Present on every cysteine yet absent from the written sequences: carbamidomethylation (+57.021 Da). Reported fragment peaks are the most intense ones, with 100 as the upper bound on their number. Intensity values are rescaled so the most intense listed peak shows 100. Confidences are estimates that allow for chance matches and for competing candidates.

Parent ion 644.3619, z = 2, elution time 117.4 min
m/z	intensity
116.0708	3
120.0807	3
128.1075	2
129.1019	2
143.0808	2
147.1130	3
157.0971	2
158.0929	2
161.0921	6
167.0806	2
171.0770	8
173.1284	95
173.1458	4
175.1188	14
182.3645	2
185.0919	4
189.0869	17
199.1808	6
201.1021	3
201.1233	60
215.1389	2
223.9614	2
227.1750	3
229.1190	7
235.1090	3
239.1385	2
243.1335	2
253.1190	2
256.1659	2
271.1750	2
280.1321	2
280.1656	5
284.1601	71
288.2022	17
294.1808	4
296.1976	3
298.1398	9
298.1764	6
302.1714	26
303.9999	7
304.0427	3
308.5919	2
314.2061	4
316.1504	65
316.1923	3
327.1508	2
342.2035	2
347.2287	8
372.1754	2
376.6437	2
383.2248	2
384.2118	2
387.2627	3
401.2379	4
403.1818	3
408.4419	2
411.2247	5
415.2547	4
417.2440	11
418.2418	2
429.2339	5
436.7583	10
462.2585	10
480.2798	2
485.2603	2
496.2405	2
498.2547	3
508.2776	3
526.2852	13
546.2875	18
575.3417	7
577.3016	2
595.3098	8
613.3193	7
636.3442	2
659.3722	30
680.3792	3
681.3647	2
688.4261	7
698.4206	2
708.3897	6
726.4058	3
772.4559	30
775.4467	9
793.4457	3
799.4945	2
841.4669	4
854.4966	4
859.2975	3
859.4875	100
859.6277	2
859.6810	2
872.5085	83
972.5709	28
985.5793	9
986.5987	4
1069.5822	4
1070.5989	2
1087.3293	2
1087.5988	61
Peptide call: SLDISLLEELR, 99%
Mods: none | Molecular formula: C56H98N14O20 | Calculated monoisotopic mass: 1286.7082 Da | Explained intensity: 57% | Bond coverage: 9 of 10 | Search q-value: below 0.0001 | Protein match: Chromosome partitioning protein (parB, A0AAI8MN30) | Protein positions: 249-259 | Species: Helicobacter cinaedi | Order not shown by the fragments: S1-L2
Ions assigned: 158.09 y1-NH3 | 173.13 a2 | 175.12 y1 | 199.18 internal LL-CO | 201.12 b2 | 215.14 internal LE-CO | 227.18 internal LL | 229.12 internal LD | 243.13 internal LE | 271.18 y2-NH3 | 288.20 y2 | 296.20 internal ISL-H2O | 298.14 b3-H2O | 314.21 internal ISL | 316.15 b3 | 342.20 internal LDI | 372.18 internal LEE | 401.24 a4 | 411.22 b4-H2O | 417.24 y3 | 429.23 b4 | 485.26 internal LLEE | 498.25 b5-H2O | 546.29 y4 | 659.37 y5 | 772.46 y6 | 859.49 y7 | 972.57 y8 | 1069.58 y9-H2O | 1087.60 y9
Probably mixed in: TSLLPSLLDSIK/2 at m/z 643.88, with 147.11 y1 | 189.09 b2 | 302.17 b3 | 347.23 y3 | 415.25 b4 | 462.26 y4 | 575.34 y5 | 688.43 y6 | 872.51 y8

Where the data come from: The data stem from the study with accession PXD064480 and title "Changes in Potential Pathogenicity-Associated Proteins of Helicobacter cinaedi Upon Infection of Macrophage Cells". The sample derives from Helicobacter cinaedi CCUG 18818 = ATCC BAA-847. Sample details: strain: ATCC BAA-847. Digestion: trypsin. Acquisition instrument: Q Exactive HF.